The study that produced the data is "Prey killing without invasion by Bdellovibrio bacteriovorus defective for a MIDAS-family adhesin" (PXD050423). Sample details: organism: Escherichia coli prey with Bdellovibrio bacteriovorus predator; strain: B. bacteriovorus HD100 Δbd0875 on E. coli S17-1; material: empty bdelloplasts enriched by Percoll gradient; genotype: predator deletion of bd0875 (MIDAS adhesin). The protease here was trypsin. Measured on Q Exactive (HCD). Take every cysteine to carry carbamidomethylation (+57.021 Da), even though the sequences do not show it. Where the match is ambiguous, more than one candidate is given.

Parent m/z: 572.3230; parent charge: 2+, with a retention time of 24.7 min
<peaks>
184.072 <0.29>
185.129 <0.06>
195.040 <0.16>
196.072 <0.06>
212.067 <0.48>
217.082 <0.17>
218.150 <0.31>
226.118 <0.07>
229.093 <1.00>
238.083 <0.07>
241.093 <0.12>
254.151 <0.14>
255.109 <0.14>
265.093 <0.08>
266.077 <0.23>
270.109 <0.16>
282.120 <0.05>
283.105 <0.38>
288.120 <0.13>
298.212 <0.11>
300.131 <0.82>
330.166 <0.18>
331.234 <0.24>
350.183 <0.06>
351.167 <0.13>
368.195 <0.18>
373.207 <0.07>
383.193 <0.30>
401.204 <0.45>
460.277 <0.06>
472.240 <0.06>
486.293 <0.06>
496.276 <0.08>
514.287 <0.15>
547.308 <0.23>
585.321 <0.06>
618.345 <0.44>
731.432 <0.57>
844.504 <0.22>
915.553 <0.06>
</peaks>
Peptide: NNAILASEIAK (99%)
Chemical formula: C49H86N14O17
Precursor mass error: +1.7 ppm
Explained intensity: 68%
Stretches of unproven order: A10-K11
Interpreted peaks: 185.129 (internal AI); 212.067 (b2-NH3); 217.082 (internal SE); 218.150 (y2); 229.093 (b2); 270.109 (internal ASE-H2O); 282.120 (b3-H2O); 283.105 (b3-NH3); 288.120 (internal ASE); 298.212 (internal AIL); 300.131 (b3); 330.166 (internal SEI); 331.234 (y3); 401.204 (internal LASE); 460.277 (y4); 547.308 (y5); 618.345 (y6); 731.432 (y7); 915.553 (y9)